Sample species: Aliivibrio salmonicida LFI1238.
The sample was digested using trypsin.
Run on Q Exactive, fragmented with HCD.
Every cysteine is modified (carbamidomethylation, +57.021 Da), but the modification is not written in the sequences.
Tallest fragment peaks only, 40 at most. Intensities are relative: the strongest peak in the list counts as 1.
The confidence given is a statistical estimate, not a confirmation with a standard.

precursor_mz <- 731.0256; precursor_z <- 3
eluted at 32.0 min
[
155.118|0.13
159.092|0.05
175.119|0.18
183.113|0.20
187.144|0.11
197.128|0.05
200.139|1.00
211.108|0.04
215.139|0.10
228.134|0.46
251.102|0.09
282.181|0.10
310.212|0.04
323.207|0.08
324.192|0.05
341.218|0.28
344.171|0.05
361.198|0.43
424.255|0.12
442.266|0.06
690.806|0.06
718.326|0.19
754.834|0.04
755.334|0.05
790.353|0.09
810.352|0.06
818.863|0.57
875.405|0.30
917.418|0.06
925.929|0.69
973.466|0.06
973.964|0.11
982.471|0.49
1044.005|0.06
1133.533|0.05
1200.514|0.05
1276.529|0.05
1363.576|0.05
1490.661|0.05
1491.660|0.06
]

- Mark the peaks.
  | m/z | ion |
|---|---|
| 175.119 | y1 +R |
| 361.198 | y2 +W |
| 718.326 | y5 +NNE |
| 690.806 | y10++ |
| 754.834 | y11++ +Q |
| 790.353 | y12++ +A |
| 818.863 | y13++ +G |
| 875.405 | y14++ +L |
| 925.929 | y15++ +T |
| 982.471 | y16++ +L |
| 228.134 | b2 +NL |
| 341.218 | b3 +L |
| 442.266 | b4 +T |
| 344.171 | y2-NH3 |
| 1200.514 | y9-NH3 |
| 1363.576 | y10-NH3 |
| 1490.661 | y11-H2O |
| 810.352 | y13-NH3++ |
| 917.418 | y15-NH3++ |
| 973.466 | y16-H2O++ |
| 973.964 | y16-NH3++ |
| 211.108 | b2-NH3 |
| 323.207 | b3-H2O |
| 324.192 | b3-NH3 |
| 424.255 | b4-H2O |
| 200.139 | a2 |
| 187.144 | internal-LT-CO |
| 197.128 | internal-LT-H2O |
| 215.139 | internal-LT |
| 159.092 | Imm-W |
| 755.334 | y11++ 13C |
| 1491.660 | y11-H2O 13C |

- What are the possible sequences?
  1) NLLTLGAQYNNRDNNEWR: 99%

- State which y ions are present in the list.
  y1, y2, y5, y10, y11, y12, y13, y14, y15 and y16.

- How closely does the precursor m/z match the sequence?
  The mass error is -0.8 ppm, as the calculated m/z is 731.0262.

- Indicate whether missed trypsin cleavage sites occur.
  1 in total, after R12.

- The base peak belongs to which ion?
  m/z: 200.139 | Ion: a2 | Description: the first 2 residues (NL), charge 1+, minus CO